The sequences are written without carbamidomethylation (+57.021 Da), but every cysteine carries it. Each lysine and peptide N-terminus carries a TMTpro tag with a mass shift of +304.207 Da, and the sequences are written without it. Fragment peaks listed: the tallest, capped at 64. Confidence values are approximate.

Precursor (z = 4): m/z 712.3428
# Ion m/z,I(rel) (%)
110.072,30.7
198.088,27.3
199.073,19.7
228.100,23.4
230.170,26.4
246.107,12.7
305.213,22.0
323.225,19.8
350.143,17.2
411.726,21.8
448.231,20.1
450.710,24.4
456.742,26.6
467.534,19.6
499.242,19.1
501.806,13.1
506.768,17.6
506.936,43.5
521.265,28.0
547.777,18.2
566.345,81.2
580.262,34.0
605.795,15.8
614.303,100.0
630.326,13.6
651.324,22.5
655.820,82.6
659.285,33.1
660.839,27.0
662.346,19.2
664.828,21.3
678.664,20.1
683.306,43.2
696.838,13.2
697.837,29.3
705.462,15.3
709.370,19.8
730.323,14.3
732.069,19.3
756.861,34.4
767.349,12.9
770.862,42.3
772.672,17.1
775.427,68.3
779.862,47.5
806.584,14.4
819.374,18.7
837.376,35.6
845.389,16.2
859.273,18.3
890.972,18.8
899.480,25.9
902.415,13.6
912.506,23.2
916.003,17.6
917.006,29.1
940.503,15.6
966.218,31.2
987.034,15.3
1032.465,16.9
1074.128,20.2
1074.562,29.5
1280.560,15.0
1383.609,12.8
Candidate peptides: {"DNQIHEADTTEDQSGTSFDK": "good"}
Monoisotopic mass: 2845.3499 Da
Share of listed intensity explained: 41%
From protein: Sodium/potassium-transporting ATPase subunit alpha-3 (ATP1A3, P13637)
Precursor neutral mass: 2845.342 Da
Fragment assignments:
* 614.303 = b_8^2
* 655.820 = b_9-H2O^2
* 566.345 = y_2
* 775.427 = b_4
* 779.862 = b_11^2
* 770.862 = b_11-H2O^2
* 837.376 = b_12^2
* 110.072 = H immonium
* 521.265 = b_6^2
* 456.742 = b_5^2
* 305.213 = cleaved tag
* 664.828 = b_9^2
* 448.231 = b_5-NH3^2
* 662.346 = b_3
* 547.777 = b_7-H2O^2
* 605.795 = b_8-NH3^2
* 940.503 = y_6-H2O
* 246.107 = int(SGT)

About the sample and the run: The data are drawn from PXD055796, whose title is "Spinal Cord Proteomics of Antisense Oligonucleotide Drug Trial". The sample comes from Homo sapiens. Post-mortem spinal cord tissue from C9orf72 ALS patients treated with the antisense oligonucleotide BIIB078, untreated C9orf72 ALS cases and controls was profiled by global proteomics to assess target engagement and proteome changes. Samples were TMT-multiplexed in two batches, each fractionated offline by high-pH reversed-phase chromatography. The sample: run type: fraction series; material: spinal cord tissue; extract: high-pH reversed-phase peptide fraction; fraction: 28. Peptides were generated by digestion with trypsin. Spectra were recorded on Orbitrap Astral using HCD fragmentation.